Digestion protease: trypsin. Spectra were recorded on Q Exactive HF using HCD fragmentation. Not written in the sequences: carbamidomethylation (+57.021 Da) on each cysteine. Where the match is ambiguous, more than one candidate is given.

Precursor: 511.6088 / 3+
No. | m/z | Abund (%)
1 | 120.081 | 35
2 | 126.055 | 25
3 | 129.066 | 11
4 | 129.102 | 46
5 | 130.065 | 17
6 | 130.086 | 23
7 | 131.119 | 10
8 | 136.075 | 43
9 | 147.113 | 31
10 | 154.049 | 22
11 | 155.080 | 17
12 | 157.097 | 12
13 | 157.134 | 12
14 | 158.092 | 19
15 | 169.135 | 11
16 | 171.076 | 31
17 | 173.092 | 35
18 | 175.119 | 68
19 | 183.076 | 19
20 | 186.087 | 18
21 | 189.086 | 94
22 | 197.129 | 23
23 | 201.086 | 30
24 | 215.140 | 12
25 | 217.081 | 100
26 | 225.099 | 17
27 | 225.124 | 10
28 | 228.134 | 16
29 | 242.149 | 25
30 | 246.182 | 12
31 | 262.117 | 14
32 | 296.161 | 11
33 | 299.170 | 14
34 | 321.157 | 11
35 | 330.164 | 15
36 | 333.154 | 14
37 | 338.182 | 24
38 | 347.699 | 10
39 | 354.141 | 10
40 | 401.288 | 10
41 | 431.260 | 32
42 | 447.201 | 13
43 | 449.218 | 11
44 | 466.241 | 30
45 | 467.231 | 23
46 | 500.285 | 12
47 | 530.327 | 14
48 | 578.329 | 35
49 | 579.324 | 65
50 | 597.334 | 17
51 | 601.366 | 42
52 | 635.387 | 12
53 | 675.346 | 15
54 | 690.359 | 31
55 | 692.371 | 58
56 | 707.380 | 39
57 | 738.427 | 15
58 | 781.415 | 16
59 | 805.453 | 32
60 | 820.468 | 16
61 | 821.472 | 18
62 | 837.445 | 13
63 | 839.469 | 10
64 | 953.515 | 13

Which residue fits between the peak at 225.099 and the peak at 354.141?
The gap equals 129.042 and corresponds to glutamate (E), which has a residue mass of 129.043.

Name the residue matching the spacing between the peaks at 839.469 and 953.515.
gap=114.046; residue=asparagine (N); residue mass=114.043

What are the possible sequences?
HSELINTHAELLR
How sure: confident

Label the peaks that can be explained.
175.119: y1, 401.288: y3, 530.327: y4, 601.366: y5, 738.427: y6, 839.469: y7, 953.515: y8, 225.099: b2, 354.141: b3, 467.231: b4, 158.092: y1-NH3, 821.472: y7-H2O, 449.218: b4-H2O

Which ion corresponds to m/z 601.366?
m/z 601.366 is labelled y5, which refers to the last 5 residues (AELLR), charge 1+.

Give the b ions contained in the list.
b2, b3 and b4.

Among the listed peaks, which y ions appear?
y1, y3, y4, y5, y6, y7 and y8.